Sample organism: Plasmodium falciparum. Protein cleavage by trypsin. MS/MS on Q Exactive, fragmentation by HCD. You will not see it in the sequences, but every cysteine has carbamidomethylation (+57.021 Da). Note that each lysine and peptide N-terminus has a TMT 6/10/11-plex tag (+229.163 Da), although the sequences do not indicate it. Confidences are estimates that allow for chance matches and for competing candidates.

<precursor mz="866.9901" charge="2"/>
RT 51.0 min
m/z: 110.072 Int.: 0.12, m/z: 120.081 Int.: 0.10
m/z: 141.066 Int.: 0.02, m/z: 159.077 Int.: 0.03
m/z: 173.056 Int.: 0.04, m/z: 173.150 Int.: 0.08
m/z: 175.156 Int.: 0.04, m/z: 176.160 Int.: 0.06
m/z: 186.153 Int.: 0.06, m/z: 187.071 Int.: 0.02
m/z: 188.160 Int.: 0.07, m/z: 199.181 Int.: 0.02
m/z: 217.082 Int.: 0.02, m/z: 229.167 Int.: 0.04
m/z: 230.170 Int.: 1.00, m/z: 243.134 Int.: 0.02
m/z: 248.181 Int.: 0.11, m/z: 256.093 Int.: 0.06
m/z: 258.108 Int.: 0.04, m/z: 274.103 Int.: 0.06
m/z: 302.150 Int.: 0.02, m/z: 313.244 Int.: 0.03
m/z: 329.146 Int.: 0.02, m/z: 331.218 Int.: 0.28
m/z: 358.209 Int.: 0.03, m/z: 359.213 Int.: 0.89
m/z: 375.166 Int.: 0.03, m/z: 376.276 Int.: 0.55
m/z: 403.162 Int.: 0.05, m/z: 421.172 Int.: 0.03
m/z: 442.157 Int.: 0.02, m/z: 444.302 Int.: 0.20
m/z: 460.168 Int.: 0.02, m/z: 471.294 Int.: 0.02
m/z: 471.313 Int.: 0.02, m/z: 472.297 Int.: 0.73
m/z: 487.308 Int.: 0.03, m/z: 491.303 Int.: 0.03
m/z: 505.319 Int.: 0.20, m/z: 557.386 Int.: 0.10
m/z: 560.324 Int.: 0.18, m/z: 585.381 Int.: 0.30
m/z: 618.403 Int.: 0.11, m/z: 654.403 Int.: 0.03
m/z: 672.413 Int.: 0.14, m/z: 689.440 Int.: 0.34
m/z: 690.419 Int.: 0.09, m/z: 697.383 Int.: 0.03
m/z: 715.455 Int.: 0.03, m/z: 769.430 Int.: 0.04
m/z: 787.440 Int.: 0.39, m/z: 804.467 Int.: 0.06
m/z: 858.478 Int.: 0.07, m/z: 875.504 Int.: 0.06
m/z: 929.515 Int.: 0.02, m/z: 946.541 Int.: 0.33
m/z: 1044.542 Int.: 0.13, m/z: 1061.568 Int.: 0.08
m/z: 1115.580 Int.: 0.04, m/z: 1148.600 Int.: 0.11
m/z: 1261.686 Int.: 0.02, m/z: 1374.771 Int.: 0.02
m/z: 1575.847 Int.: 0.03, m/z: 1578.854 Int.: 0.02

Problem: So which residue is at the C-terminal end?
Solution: K = lysine.

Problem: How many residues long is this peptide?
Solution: The peptide has 12 residues.

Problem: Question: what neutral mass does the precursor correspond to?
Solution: First m/z − 1.00728, then × 2: 1731.966 Da.

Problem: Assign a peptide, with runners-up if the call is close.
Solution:
1. ELISN(deam)AADALEK - 99%

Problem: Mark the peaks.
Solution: {"159.077": "internal N(deam)A-CO", "187.071": "internal N(deam)A", "230.170": "intact tag", "243.134": "internal LE", "256.093": "internal SN(deam)A-H2O", "258.108": "internal N(deam)AA", "274.103": "internal SN(deam)A", "329.146": "internal AADA", "331.218": "a(1)", "359.213": "b(1)", "376.276": "y(1)", "444.302": "a(2)", "472.297": "b(2)", "487.308": "y(2)-H2O", "505.319": "y(2)", "557.386": "a(3)", "585.381": "b(3)", "618.403": "y(3)", "654.403": "b(4)-H2O", "672.413": "b(4)", "689.440": "y(4)", "769.430": "b(5)-H2O", "787.440": "b(5)", "804.467": "y(5)", "858.478": "b(6)", "875.504": "y(6)", "929.515": "b(7)", "946.541": "y(7)", "1044.542": "b(8)", "1061.568": "y(8)", "1115.580": "b(9)", "1148.600": "y(9)", "1261.686": "y(10)", "1374.771": "y(11)"}

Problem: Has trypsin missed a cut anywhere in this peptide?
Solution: None present.

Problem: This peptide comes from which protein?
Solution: Endoplasmin, putative (PF3D7_1222300, Q8I0V4), residues 102 to 113.

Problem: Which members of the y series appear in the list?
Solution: y1, y2, y3, y4, y5, y6, y7, y8, y9, y10 and y11.